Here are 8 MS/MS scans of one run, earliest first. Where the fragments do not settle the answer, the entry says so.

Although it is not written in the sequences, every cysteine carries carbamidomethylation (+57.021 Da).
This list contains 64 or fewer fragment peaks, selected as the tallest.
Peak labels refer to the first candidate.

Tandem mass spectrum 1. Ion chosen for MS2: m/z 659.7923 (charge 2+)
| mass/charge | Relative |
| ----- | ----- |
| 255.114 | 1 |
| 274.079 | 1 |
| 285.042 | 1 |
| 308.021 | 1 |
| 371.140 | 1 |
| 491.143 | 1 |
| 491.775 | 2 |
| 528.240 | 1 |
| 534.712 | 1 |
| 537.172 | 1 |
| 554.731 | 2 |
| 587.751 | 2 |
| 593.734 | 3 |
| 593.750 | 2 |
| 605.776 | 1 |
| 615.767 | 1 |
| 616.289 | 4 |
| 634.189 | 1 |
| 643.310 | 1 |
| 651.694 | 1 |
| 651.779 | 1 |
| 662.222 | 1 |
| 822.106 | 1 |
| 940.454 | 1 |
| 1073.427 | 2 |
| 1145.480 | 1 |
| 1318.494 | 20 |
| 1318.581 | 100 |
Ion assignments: 1073.427 is b9+; 1318.581 is prec+
Possible identities: {"CSDRPEAQEAR": "60%"}

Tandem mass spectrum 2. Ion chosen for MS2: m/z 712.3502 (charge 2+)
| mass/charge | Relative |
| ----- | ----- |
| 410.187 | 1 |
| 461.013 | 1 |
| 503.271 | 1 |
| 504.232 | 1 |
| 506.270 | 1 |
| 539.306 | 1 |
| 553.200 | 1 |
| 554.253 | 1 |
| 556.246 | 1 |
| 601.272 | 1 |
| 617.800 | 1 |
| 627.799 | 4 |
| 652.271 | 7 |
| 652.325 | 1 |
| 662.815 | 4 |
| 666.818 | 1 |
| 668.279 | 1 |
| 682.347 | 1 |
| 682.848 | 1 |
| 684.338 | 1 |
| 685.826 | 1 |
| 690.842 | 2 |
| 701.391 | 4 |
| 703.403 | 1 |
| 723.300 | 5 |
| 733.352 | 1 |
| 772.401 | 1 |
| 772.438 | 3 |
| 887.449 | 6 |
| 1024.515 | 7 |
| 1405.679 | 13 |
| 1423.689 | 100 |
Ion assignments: 701.391 is y7+; 772.438 is y8+ +A; 887.449 is y9+ +D; 1024.515 is y10+ +H; 662.815 is y13++ +AND; 652.271 is b6+; 723.300 is b7+ +A; 554.253 is b11++; 1423.689 is prec+
Possible identities: {"VANDHDAPVTSAAR": "90%"}
Chemical formula: C58H94N20O22
Source protein: Uncharacterized protein (CCNA_01779, A0A0H3C8T3)
Stretches of unproven order: A2-D4, P8-S11, A12-R14

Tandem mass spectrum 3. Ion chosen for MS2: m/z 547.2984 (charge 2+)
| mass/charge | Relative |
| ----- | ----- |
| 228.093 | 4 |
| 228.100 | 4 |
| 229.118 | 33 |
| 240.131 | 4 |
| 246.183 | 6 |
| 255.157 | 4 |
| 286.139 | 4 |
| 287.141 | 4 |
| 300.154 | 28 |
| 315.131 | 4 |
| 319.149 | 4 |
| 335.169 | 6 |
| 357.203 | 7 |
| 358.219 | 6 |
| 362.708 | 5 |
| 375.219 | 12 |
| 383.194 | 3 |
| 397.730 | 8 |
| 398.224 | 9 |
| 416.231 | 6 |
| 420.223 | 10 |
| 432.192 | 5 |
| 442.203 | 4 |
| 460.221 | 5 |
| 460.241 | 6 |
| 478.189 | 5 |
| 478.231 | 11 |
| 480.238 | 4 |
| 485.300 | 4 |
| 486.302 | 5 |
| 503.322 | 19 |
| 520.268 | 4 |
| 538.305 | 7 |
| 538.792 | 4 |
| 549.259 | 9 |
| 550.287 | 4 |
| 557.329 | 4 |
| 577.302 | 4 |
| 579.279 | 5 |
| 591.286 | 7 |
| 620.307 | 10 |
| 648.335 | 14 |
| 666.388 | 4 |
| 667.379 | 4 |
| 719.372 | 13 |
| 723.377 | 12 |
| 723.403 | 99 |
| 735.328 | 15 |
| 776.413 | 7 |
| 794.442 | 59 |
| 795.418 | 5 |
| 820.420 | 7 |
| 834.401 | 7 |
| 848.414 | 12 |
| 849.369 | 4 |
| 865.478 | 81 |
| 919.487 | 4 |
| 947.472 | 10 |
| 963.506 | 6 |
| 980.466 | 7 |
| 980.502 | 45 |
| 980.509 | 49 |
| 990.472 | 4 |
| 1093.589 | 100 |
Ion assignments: 246.183 is y2+ +VK; 375.219 is y3+ +E; 503.322 is y4+ +K; 666.388 is y5+ +Y; 723.403 is y6+ +G; 794.442 is y7+ +A; 397.730 is y7++; 865.478 is y8+ +A; 980.502 is y9+ +D; 229.118 is b2+ +LD; 300.154 is b3+ +A; 591.286 is b6+ +AGY; 719.372 is b7+ +K; 848.414 is b8+ +E; 947.472 is b9+ +V; 485.300 is y4-H2O+; 486.302 is y4-NH3+; 820.420 is a8+; 919.487 is a9+; 538.792 is prec-NH3++; 1093.589 is prec+; 315.131 is internal DAAG; 420.223 is internal AGYK; 478.231 is internal GYKE
Possible identities: {"LDAAGYKEVK": "99%"}
Chemical formula: C49H80N12O16
Source protein: Threonine--tRNA ligase (thrS, B8GZS7)
Stretches of unproven order: none

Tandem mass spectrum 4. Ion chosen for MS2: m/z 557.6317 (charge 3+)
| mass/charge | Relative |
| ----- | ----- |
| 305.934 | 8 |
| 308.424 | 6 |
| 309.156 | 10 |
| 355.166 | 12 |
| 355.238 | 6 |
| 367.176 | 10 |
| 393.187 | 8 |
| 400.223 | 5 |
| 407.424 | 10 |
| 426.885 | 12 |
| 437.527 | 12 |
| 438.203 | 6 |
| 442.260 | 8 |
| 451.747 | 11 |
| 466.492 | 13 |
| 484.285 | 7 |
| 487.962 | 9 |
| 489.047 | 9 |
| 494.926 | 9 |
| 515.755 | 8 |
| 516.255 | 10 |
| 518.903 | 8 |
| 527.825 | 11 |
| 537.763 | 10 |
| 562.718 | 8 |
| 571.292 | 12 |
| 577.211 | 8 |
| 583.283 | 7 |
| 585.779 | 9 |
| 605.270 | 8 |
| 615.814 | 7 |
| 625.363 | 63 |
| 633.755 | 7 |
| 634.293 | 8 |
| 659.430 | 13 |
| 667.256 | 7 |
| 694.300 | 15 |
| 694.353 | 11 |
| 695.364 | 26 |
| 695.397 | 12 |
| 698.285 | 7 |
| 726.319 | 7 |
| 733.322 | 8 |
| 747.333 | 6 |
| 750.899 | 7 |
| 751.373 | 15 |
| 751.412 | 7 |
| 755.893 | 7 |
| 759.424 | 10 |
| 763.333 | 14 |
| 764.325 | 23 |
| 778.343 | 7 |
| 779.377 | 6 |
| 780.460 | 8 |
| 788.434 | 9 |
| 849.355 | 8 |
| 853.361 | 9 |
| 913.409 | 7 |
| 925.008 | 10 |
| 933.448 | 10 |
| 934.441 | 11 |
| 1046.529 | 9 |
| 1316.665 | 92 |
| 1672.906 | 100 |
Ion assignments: 625.363 is y6+; 1316.665 is y12+; 694.353 is y13++ +A; 750.899 is y14++ +L; 355.238 is b4+; 442.260 is b5+ +S; 1046.529 is b10+; 309.156 is internal PPN
Possible identities: {"LGLASDFRADPPNVAK": "90%"}
Chemical formula: C74H119N21O23
Source protein: Uncharacterized protein (CCNA_03604, A0A0H3CDT3)
Stretches of unproven order: L1-G2, D6-D10, P11-K16

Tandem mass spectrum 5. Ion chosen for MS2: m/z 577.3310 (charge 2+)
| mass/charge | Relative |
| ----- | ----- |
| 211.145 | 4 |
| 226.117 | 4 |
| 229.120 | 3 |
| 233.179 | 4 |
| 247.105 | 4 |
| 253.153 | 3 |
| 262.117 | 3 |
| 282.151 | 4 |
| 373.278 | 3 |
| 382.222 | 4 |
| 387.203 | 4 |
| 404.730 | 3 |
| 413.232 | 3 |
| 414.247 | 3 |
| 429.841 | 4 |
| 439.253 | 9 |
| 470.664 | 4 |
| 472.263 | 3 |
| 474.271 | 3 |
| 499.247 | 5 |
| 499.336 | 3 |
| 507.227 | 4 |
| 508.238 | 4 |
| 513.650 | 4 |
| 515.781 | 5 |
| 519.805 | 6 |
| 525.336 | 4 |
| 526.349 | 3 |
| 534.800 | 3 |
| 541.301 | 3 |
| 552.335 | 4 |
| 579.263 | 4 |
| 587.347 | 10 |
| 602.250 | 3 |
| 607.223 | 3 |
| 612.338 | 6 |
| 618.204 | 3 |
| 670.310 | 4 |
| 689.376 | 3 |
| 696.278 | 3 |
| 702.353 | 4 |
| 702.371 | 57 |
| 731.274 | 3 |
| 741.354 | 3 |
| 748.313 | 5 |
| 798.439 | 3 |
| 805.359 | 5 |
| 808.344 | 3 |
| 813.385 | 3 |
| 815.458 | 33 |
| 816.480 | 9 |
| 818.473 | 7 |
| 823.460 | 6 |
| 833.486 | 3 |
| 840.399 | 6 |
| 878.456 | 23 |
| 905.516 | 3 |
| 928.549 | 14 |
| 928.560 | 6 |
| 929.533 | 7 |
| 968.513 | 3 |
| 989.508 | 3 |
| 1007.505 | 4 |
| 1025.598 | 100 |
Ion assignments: 474.271 is y5+; 587.347 is y6+ +L; 702.371 is y7+ +D; 815.458 is y8+ +I; 928.549 is y9+ +L; 1025.598 is y10+ +P; 226.117 is b3+ +GAP; 798.439 is y8-NH3+; 211.145 is internal PL; 439.253 is internal PLID; 552.335 is internal PLIDL
Possible identities: {"GAPLIDLAQAGK": "99%"}
Chemical formula: C51H88N14O16
Source protein: LexA-related transcriptional repressor (CCNA_00080, A0A0H3C567)
Stretches of unproven order: G1-A2, A8-K12

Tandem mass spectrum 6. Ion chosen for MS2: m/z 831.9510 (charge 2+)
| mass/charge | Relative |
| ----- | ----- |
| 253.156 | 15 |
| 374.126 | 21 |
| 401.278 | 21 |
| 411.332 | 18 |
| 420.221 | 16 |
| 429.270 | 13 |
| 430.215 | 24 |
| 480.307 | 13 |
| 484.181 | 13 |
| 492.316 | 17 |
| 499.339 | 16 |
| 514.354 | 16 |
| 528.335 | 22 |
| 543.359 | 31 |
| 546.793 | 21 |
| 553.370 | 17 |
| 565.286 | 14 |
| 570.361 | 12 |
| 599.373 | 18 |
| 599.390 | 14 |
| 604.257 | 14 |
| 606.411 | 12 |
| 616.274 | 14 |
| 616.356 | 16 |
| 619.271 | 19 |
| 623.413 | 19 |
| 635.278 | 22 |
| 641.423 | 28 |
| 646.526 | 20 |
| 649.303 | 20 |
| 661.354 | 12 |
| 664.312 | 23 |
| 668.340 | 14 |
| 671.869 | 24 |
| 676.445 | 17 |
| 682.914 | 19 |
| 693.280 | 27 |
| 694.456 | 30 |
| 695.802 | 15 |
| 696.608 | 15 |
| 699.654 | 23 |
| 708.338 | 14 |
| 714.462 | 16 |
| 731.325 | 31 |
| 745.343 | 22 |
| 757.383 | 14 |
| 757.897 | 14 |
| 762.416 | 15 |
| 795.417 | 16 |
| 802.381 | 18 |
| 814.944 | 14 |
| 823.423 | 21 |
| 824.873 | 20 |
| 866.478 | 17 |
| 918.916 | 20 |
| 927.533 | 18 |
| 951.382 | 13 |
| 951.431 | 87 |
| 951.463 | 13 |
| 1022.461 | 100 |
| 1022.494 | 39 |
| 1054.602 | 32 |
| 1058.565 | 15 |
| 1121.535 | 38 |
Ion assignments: 951.431 is y8+; 1022.461 is y9+ +A; 1121.535 is y10+ +V; 429.270 is b4+; 641.423 is b6+ +LV; 623.413 is b6-H2O+; 694.456 is b7-H2O+; 823.423 is prec-NH3++
Possible identities: {"LTTILVAPLM(ox)TCSAR": "90%"}
Chemical formula: C71H127N19O22S2
Source protein: Ferrous iron transport protein B (CCNA_00749, A0A0H3C5G5)
Stretches of unproven order: L1-I4, P8-R15

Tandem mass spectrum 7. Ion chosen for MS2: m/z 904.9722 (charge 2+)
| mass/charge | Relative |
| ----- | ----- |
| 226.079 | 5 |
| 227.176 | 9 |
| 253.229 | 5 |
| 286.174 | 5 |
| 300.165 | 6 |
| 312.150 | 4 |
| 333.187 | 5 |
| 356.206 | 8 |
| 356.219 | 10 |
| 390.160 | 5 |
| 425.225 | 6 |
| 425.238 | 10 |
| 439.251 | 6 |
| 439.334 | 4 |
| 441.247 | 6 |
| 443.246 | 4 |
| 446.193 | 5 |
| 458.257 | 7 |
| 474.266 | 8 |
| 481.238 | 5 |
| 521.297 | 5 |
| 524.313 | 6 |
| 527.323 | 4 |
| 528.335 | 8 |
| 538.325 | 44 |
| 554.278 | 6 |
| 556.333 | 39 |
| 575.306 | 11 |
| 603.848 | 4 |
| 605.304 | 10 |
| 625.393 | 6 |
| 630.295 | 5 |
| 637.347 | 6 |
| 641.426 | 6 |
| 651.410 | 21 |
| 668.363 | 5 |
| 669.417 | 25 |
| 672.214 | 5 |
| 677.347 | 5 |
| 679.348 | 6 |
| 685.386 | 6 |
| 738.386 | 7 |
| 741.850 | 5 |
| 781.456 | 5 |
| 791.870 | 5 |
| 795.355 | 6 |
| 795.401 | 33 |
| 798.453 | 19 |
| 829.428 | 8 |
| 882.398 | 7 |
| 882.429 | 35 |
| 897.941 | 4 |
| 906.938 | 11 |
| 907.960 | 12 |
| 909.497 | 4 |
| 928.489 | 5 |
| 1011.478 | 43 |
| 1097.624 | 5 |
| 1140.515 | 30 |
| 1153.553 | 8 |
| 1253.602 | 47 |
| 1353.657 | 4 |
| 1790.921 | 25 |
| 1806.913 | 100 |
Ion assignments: 474.266 is y4+; 575.306 is y5+ +T; 738.386 is y6+ +Y; 795.401 is y7+ +G; 882.429 is y8+ +S; 1011.478 is y9+ +E; 1140.515 is y10+ +E; 1253.602 is y11+ +L; 791.870 is y14++ +ETV; 227.176 is b2+ +LL; 356.219 is b3+ +E; 556.333 is b5+ +TV; 669.417 is b6+ +L; 798.453 is b7+ +E; 439.251 is b4-H2O+; 538.325 is b5-H2O+; 651.410 is b6-H2O+; 909.497 is b8-H2O+; 528.335 is a5+; 641.426 is a6+; 443.246 is internal LETV
Possible identities: {"LLETVLEESGYTDALR": "99%"}
Chemical formula: C79H129N19O29
Source protein: DNA 3'-5' helicase (uvrD, A0A0H3C7U0)
Stretches of unproven order: T4-V5, D13-R16

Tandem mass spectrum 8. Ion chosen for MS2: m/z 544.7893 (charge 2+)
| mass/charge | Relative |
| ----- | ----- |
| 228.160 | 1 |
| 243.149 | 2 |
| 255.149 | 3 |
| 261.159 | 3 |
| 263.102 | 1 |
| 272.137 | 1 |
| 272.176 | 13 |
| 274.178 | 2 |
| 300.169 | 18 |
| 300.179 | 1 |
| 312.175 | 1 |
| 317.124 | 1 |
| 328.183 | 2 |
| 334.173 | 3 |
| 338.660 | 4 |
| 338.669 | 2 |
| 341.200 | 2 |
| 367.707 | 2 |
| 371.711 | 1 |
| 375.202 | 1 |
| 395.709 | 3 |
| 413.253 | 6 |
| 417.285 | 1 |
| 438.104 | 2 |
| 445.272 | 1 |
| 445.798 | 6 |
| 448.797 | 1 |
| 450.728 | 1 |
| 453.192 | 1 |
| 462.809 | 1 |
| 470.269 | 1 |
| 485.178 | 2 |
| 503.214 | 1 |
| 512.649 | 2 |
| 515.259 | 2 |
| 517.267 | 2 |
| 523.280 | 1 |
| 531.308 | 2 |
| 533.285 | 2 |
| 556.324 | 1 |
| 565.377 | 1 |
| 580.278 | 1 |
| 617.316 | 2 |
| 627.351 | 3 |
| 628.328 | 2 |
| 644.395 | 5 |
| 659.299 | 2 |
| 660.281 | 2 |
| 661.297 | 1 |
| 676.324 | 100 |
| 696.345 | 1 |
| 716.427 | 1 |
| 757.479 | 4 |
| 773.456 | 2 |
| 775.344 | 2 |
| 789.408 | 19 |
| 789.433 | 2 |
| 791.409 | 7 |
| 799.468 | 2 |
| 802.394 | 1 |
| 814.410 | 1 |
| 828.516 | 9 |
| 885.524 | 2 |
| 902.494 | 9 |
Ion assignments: 676.324 is y5+; 338.669 is y5++; 789.408 is y6+ +I; 902.494 is y7+ +L; 300.169 is b2+ +WL; 413.253 is b3+ +I; 659.299 is y5-NH3+; 272.176 is a2+
Possible identities: {"WLIPMICR": "90%"}
Chemical formula: C50H81N13O10S2
Source protein: DEAD-box RNA helicase-like protein (CCNA_01546, A0A0H3C896)
Stretches of unproven order: P4-R8

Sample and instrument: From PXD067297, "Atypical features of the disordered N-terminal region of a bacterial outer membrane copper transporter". This one is from Caulobacter vibrioides NA1000. Recorded for this sample: strain: NA1000; medium: PYE. Peptides were produced with trypsin as the protease. The peptides were measured on timsTOF Pro.